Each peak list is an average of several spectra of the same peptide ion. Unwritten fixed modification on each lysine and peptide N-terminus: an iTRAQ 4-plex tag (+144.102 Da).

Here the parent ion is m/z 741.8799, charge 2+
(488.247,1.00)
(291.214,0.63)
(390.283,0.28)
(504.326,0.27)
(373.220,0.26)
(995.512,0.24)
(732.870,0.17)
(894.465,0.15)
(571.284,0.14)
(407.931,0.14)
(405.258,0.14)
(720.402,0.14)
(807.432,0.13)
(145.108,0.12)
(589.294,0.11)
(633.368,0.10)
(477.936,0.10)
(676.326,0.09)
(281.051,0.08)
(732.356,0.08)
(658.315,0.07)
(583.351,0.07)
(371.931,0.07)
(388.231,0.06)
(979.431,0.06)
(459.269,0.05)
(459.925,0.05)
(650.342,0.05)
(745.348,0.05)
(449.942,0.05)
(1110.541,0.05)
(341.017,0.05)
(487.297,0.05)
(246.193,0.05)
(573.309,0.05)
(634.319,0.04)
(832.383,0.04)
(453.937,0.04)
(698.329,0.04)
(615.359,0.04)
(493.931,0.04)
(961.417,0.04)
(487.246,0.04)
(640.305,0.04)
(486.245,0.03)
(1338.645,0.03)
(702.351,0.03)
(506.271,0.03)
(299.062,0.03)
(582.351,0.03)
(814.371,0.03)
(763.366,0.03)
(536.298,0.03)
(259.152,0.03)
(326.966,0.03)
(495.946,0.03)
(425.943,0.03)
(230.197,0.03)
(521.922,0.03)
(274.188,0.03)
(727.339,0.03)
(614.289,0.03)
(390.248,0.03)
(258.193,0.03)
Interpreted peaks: {"488.247": "b3", "291.214": "y1", "390.283": "y2", "504.326": "y3", "373.220": "b2", "995.512": "y8", "732.870": "precursor-H2O++", "894.465": "y7", "571.284": "b4-H2O", "720.402": "y5", "807.432": "y6", "145.108": "tag ion", "589.294": "b4", "633.368": "y4", "676.326": "b5", "658.315": "b5-H2O", "979.431": "b8", "745.348": "b6-H2O", "1110.541": "y9", "487.297": "y3-NH3", "832.383": "b7-H2O", "615.359": "y4-H2O", "961.417": "b8-H2O", "230.197": "a1", "274.188": "y1-NH3", "258.193": "b1"}
Likeliest peptide: LDDTSSSENVK
Reliability: high, 99%
PTMs: only the fixed ones
Calculated monoisotopic mass: 1481.7453 Da
Share of listed intensity explained: 70%
Bonds covered: 10 of 10
Residues whose order the peaks leave open: none

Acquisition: The sample is from Plasmodium falciparum. Fragmentation was done with HCD.